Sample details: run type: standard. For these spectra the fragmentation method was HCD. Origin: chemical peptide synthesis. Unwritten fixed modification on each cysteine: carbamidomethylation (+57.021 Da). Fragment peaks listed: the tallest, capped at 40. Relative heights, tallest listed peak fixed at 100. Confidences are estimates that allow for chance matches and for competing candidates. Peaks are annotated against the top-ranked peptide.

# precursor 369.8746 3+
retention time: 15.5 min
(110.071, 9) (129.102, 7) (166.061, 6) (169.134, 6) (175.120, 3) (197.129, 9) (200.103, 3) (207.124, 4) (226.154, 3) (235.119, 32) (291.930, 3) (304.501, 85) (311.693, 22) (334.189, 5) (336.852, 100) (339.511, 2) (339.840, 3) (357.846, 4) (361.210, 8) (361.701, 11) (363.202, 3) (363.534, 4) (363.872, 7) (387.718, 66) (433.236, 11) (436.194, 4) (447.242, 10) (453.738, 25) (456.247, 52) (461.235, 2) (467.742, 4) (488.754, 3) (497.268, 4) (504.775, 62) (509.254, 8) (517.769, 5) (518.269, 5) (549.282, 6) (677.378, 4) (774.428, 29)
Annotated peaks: y1 at 175.120 | y3 at 436.194 | y4 at 549.282 | y5 at 677.378 | y6 at 774.428 | y6²⁺ at 387.718 | y7²⁺ at 456.247 | y7³⁺ at 304.501 | y8²⁺ at 504.775 | y8³⁺ at 336.852 | b2 at 197.129 | b3 at 334.189 | y7-H2O²⁺ at 447.242 | a2 at 169.134 | precursor-H2O³⁺ at 363.872 | int. PH-CO at 207.124 | int. PK at 226.154 | int. PH at 235.119 | Imm-H at 110.071
Peptide: VPHPKLCTR [0.99]
Modified residues: only the fixed ones; Bond coverage: 7 of 8; Neutral mass: 1106.602 Da; Stretches of unproven order: C7-T8